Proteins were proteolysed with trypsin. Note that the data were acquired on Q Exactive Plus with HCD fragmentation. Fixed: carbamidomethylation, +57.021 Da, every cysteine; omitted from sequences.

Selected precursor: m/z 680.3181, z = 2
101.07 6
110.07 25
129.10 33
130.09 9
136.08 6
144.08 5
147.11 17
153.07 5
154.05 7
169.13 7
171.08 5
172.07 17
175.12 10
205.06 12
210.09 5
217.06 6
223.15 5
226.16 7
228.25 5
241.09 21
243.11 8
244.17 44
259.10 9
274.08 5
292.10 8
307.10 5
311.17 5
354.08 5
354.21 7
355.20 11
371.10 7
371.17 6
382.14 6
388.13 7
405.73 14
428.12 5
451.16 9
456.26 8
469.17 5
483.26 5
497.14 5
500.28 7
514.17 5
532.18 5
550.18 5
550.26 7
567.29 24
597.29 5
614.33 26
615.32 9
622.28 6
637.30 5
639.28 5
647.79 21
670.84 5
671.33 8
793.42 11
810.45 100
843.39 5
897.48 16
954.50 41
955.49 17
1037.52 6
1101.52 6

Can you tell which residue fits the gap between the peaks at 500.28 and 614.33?
Observed difference: 114.05. Matching residue: asparagine (N). Residue mass: 114.04.

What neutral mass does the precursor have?
The neutral mass is 1358.622 Da, from (m/z − 1.00728) × 2.

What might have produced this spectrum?
NGSM[+15.9949]GSPVNQQPK (99%)

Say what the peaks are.
ion	m/z
y1+	147.11
y2+	244.17
y4+	500.28
y5+	614.33
y7+	810.45
y7++	405.73
y8+	897.48
y9+	954.50
y10+	1101.52
b2+	172.07
b3+	259.10
y1-H2O+	129.10
y1-NH3+	130.09
y2-H2O+	226.16
y3-H2O+	354.21
y3-NH3+	355.20
y7-NH3+	793.42
b3-H2O+	241.09
b4-H2O+	388.13
b6-H2O+	532.18
a2+	144.08
int(M[+15.9949]G)	205.06
int(NQ)	243.11
int(GSM[+15.9949]-H2O)	274.08
int(GSM[+15.9949])	292.10
int(PVN)	311.17
int(NQQ)	371.17
int(PVNQQ)	567.29
Q immonium	101.07

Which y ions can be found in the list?
y1, y2, y4, y5, y7, y8, y9 and y10.